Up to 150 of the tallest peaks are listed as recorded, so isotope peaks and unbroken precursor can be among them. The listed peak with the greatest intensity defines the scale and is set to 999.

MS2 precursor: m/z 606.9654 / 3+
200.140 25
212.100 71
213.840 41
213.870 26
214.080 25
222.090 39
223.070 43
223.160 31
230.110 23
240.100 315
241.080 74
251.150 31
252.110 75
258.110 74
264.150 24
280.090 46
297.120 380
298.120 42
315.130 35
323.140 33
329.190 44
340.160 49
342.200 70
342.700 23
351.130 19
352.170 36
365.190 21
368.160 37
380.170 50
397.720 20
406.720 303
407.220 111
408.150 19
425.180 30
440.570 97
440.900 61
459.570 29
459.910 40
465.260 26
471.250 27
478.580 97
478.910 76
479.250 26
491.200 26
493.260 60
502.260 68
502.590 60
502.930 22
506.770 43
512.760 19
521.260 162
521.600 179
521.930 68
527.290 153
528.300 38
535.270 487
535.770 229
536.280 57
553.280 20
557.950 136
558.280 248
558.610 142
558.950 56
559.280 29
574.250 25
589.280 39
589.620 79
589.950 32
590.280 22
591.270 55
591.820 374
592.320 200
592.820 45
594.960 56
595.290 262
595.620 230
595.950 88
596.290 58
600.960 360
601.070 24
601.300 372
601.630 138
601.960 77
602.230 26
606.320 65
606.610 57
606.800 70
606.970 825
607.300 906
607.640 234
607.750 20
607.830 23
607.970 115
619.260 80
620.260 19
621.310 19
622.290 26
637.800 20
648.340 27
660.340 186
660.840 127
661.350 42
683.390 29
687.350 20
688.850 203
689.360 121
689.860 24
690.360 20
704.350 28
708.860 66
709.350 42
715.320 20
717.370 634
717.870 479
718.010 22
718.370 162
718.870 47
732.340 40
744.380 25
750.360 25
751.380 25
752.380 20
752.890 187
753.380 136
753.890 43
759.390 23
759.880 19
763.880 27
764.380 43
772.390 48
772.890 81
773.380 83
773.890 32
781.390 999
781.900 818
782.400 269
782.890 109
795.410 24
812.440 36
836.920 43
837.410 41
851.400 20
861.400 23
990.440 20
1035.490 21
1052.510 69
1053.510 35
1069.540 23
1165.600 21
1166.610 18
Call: EQGAGGHLGAEERPTGPR
Probability correct: 0.99
Precursor error: -1.4 ppm | Cleavages seen: 13 of 17 | From protein: Protein 4.1 (Epb41, A6ISR5) | Protein positions: 807-824 | Species: Rattus norvegicus | Order taken from the database: E1-Q2, P14-T15, G16-R18
Fragment matches: 329.190: y3 | 527.290: y5 | 264.150: y5²⁺ | 683.390: y6 | 342.200: y6²⁺ | 812.440: y7 | 406.720: y7²⁺ | 471.250: y8²⁺ | 506.770: y9²⁺ | 1069.540: y10 | 535.270: y10²⁺ | 591.820: y11²⁺ | 660.340: y12²⁺ | 688.850: y13²⁺ | 717.370: y14²⁺ | 752.890: y15²⁺ | 502.260: y15³⁺ | 781.390: y16²⁺ | 258.110: b2 | 315.130: b3 | 750.360: b8 | 795.410: y7-NH3 | 397.720: y7-H2O²⁺ | 1052.510: y10-NH3 | 1165.600: y11-NH3 | 708.860: y14-NH3²⁺ | 744.380: y15-NH3²⁺ | 772.390: y16-H2O²⁺ | 772.890: y16-NH3²⁺ | 836.920: y17-NH3²⁺ | 240.100: b2-H2O | 241.080: b2-NH3 | 297.120: b3-H2O | 368.160: b4-H2O | 425.180: b5-H2O | 619.260: b7-H2O | 732.340: b8-H2O | 861.400: b10-NH3 | 990.440: b11-NH3 | 637.800: b13-H2O²⁺ | 230.110: a2 | 600.960: prec-H2O³⁺ | 606.970: prec³⁺ | 251.150: internal HL | 252.110: internal GGH | 365.190: internal GGHL | 298.120: b3-H2O 13C | 342.700: y6²⁺ 13C | 407.220: y7²⁺ 13C | 502.590: y15³⁺ 13C | 535.770: y10²⁺ 13C | 592.320: y11²⁺ 13C | 592.820: y11²⁺ 13C2 | 601.300: prec-H2O³⁺ 13C | 601.630: prec-H2O³⁺ 13C2 | 601.960: prec-H2O³⁺ 13C3 | 607.300: prec³⁺ 13C | 607.640: prec³⁺ 13C2 | 607.970: prec³⁺ 13C3 | 620.260: b7-H2O 13C | 660.840: y12²⁺ 13C | 717.870: y14²⁺ 13C | 718.370: y14²⁺ 13C2 | 718.870: y14²⁺ 13C3 | 1053.510: y10-NH3 13C | 1166.610: y11-NH3 13C

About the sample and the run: The analysed material came from Rattus norvegicus. Proteins were cut into peptides with trypsin. Data were collected on Q Exactive HF-X.